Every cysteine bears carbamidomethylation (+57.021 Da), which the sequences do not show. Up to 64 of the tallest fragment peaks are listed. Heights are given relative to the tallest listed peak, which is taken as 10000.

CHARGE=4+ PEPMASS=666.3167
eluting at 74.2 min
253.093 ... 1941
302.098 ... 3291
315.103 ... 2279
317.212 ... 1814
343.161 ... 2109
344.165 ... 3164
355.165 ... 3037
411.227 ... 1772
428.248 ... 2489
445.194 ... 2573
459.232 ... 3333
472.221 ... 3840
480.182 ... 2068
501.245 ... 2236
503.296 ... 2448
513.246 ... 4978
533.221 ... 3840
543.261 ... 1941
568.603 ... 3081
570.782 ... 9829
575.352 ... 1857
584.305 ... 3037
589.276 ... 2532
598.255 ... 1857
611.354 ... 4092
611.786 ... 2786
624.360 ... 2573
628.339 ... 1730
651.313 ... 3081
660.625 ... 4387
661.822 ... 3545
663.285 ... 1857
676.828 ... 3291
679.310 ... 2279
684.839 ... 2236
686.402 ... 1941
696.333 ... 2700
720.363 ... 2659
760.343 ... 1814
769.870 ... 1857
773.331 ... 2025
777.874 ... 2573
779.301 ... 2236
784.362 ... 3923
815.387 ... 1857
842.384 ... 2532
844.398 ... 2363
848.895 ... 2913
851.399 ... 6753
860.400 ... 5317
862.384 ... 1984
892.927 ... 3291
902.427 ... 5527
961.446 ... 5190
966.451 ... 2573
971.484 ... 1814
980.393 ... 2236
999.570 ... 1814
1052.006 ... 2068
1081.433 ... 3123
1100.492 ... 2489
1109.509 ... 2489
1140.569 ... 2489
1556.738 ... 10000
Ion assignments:
611.354	y5
1140.569	y9
570.782	y9++
684.839	y11++
720.363	y12++
777.874	y13++
851.399	y14++
966.451	y16++
428.248	b4
860.400	b8
961.446	b9
892.927	y15-H2O++
1109.509	y19-NH3++
411.227	b4-NH3
842.384	b8-H2O
661.822	parent-H2O++++
302.098	DAD internal
343.161	VQD internal
Putative peptide: VTVQDSTETFDADIFMNHVLDHK [90%]
Modifications: none
Calculated monoisotopic mass: 2661.2381 Da
Mass error: -0.1 ppm
Intensity explained: 34%
Bond coverage: 9 of 22
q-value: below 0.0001
Source protein: Cytochrome c-type biogenesis protein CcsB (SAMN05444388_11031, A0A1M5SLW5)
Protein positions: 381-403
Taxon: Flavobacterium johnsoniae
Precursor neutral mass: 2661.238 Da

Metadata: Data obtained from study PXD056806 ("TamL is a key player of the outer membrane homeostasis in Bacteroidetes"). The analysed material came from Flavobacterium johnsoniae. The study asks what the TamA-like lipoprotein TamL does in the Bacteroidota Flavobacterium johnsoniae, using an IPTG-controlled TamL depletion strain. Cells were grown with IPTG (TamL expressed) or without it (TamL depleted), and outer membrane fractions and outer membrane vesicles were compared by label-free proteomics, with lipidomics and pull-downs as further analyses. Sample details: medium: CYE medium. Proteins were subjected to digestion with trypsin. Mass spectrometer: timsTOF Pro.